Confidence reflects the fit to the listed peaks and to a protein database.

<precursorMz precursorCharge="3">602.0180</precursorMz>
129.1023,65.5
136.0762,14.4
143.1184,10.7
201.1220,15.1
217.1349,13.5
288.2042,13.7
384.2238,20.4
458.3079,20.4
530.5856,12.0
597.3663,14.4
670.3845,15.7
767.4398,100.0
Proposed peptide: IDLAPLGPFLPPDIGLR (prob. 0.90)
Modified residues: none | Elemental formula: C86H138N20O22 | Theoretical neutral mass: 1803.0295 Da | Bonds covered: 4 of 16 | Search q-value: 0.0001 | From protein: AsmA family protein (MXAN_0182, Q1DFV8) | Organism: Myxococcus xanthus | Observed mass: 1803.032 Da | Order not fixed by the main ion series: I1-L10, P12-D13, I14-G15, L16-R17
Assignments:
129.1023,65.5 = none
136.0762,14.4 = none
143.1184,10.7 = none
201.1220,15.1 = a2
217.1349,13.5 = none
288.2042,13.7 = y2
384.2238,20.4 = y7 2+
458.3079,20.4 = y4
530.5856,12.0 = none
597.3663,14.4 = none
670.3845,15.7 = y6
767.4398,100.0 = y7

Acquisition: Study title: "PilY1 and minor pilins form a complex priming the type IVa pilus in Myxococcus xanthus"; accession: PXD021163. Source organism: Myxococcus xanthus DK 1622. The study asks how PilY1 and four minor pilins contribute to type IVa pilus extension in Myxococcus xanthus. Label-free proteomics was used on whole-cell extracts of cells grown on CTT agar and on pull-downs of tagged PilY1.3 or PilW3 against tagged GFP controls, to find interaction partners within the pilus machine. Recorded for this sample: strain: DK1622 derivative. The digestion used trypsin. Source instrument: Q Exactive.